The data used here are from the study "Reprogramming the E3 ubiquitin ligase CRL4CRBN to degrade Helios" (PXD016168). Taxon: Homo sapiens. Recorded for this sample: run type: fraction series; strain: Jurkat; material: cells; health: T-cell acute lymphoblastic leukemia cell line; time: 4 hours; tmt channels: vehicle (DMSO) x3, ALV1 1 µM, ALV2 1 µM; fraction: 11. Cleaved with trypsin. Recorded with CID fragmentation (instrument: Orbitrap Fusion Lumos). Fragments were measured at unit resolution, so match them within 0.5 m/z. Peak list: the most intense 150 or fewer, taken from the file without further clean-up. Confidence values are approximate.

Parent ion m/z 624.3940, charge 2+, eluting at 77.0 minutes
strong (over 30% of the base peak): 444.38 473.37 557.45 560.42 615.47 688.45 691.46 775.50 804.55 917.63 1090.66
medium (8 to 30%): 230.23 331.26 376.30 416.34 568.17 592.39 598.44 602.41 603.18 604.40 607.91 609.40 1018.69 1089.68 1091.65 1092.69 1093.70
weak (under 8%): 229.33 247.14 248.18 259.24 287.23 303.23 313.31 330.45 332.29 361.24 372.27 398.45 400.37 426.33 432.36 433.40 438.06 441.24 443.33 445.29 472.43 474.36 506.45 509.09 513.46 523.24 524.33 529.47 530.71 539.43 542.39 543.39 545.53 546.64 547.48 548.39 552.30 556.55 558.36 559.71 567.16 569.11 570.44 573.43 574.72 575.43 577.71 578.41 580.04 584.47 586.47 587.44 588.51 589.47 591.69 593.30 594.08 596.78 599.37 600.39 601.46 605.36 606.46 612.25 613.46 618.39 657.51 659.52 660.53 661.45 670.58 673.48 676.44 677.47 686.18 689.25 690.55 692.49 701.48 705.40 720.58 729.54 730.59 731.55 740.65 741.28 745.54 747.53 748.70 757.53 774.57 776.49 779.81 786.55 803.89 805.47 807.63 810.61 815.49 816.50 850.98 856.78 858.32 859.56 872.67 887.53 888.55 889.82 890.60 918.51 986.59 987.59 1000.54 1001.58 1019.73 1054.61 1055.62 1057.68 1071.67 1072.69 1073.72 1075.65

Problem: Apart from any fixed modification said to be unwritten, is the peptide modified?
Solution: Affirmative: a TMT 6/10/11-plex tag on the N-terminus and a TMT 6/10/11-plex tag on K7.

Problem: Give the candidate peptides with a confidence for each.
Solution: (tmt)-TILMSPK(tmt) - near certain, 99%

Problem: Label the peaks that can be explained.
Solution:
  303.23 a1+
  331.26 b1+
  376.30 y1+
  416.34 a2+
  426.33 b2-H2O+
  444.38 b2+
  445.29 b2+ 13C
  473.37 y2+
  474.36 y2+ 13C
  529.47 a3+
  542.39 y3-H2O+
  557.45 b3+
  558.36 b3+ 13C
  560.42 y3+
  615.47 precursor-H2O++
  673.48 y4-H2O+
  688.45 b4+
  691.46 y4+
  692.49 y4+ 13C
  747.53 a5+
  757.53 b5-H2O+
  775.50 b5+
  776.49 b5+ 13C
  804.55 y5+
  805.47 y5+ 13C
  872.67 b6+
  917.63 y6+
  918.51 y6+ 13C

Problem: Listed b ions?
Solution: b1, b2, b3, b4, b5 and b6.

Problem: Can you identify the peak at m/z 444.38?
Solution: The ion observed at m/z 444.38 is b2+. It represents the first 2 residues (TI), charge 1+.

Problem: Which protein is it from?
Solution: ATP-dependent RNA helicase DHX33 (DHX33, Q9H6R0), residues 509 to 515.

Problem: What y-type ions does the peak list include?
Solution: y1, y2, y3, y4, y5 and y6.